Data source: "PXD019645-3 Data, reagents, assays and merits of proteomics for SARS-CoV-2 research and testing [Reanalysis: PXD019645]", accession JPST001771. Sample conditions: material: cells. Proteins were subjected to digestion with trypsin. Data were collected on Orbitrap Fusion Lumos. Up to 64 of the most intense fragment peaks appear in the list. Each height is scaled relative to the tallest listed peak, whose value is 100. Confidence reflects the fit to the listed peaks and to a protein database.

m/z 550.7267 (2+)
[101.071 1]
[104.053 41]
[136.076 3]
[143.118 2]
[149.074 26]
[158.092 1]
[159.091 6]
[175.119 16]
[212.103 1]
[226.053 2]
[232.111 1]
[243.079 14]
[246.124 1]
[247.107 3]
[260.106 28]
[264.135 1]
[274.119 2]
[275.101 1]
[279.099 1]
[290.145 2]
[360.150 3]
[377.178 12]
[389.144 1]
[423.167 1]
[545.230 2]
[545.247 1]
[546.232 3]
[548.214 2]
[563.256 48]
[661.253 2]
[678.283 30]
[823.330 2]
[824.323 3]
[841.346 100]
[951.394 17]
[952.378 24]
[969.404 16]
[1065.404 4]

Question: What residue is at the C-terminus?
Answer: Arginine, symbol R.

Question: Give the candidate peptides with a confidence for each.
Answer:
1. MQYDWSDR, 99%

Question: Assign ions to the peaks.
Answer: 175.119 (y1); 290.145 (y2); 377.178 (y3); 563.256 (y4); 678.283 (y5); 841.346 (y6); 969.404 (y7); 260.106 (b2); 423.167 (b3); 158.092 (y1-NH3); 360.150 (y3-NH3); 545.247 (y4-H2O); 546.232 (y4-NH3); 661.253 (y5-NH3); 823.330 (y6-H2O); 824.323 (y6-NH3); 951.394 (y7-H2O); 952.378 (y7-NH3); 243.079 (b2-NH3); 232.111 (a2); 246.124 (int WS-CO); 274.119 (int WS); 279.099 (int YD); 389.144 (int DWS); 101.071 (imm(Q)); 104.053 (imm(M)); 136.076 (imm(Y)); 159.091 (imm(W))